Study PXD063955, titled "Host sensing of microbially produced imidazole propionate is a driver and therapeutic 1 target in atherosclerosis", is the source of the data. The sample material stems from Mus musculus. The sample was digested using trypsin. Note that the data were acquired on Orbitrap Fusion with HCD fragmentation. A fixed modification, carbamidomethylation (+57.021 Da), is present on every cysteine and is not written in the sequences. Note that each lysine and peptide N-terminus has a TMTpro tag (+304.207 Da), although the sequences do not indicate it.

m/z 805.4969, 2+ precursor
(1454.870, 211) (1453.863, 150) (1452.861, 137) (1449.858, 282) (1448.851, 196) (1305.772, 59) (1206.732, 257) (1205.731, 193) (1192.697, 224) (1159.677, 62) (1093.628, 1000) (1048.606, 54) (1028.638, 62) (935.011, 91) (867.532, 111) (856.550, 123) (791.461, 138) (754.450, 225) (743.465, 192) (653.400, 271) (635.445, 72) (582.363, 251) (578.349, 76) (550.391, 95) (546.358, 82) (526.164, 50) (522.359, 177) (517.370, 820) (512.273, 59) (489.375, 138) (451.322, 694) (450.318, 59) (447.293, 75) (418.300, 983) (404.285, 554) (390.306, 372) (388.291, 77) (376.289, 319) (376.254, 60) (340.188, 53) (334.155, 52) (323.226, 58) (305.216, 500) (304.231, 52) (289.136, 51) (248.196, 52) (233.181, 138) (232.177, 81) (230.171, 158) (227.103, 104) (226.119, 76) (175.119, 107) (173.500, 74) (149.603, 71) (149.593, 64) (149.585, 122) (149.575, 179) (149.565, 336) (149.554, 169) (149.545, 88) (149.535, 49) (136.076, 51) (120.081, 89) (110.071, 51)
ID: IVPEITAMK [0.99]
Calculated monoisotopic mass: 1608.9770 Da | Explained intensity: 53% | Cleavages seen: 7 of 8 | Protein match: DNA topoisomerase 2-beta (Top2b, Q64511) | Taxon: Mus musculus | Precursor neutral mass: 1608.979 Da | Order not shown by the fragments: P3-E4
Ions assigned:
(1454.870, 211)[?] (1453.863, 150)[?] (1452.861, 137)[?] (1449.858, 282)[?] (1448.851, 196)[?] (1305.772, 59)[?] (1206.732, 257)[?] (1205.731, 193)[?] (1192.697, 224)[y8] (1159.677, 62)[b8] (1093.628, 1000)[y7] (1048.606, 54)[?] (1028.638, 62)[b7] (935.011, 91)[?] (867.532, 111)[y5] (856.550, 123)[b5] (791.461, 138)[?] (754.450, 225)[y4] (743.465, 192)[b4] (653.400, 271)[y3] (635.445, 72)[?] (582.363, 251)[y2] (578.349, 76)[?] (550.391, 95)[?] (546.358, 82)[?] (526.164, 50)[?] (522.359, 177)[?] (517.370, 820)[b2] (512.273, 59)[int(PEITA)] (489.375, 138)[a2] (451.322, 694)[y1] (450.318, 59)[?] (447.293, 75)[?] (418.300, 983)[b1] (404.285, 554)[?] (390.306, 372)[a1] (388.291, 77)[?] (376.289, 319)[?] (376.254, 60)[?] (340.188, 53)[int(PEI)] (334.155, 52)[?] (323.226, 58)[?] (305.216, 500)[cleaved tag] (304.231, 52)[?] (289.136, 51)[?] (248.196, 52)[?] (233.181, 138)[?] (232.177, 81)[?] (230.171, 158)[?] (227.103, 104)[int(PE)] (226.119, 76)[?] (175.119, 107)[?] (173.500, 74)[?] (149.603, 71)[?] (149.593, 64)[?] (149.585, 122)[?] (149.575, 179)[?] (149.565, 336)[?] (149.554, 169)[?] (149.545, 88)[?] (149.535, 49)[?] (136.076, 51)[?] (120.081, 89)[?] (110.071, 51)[?]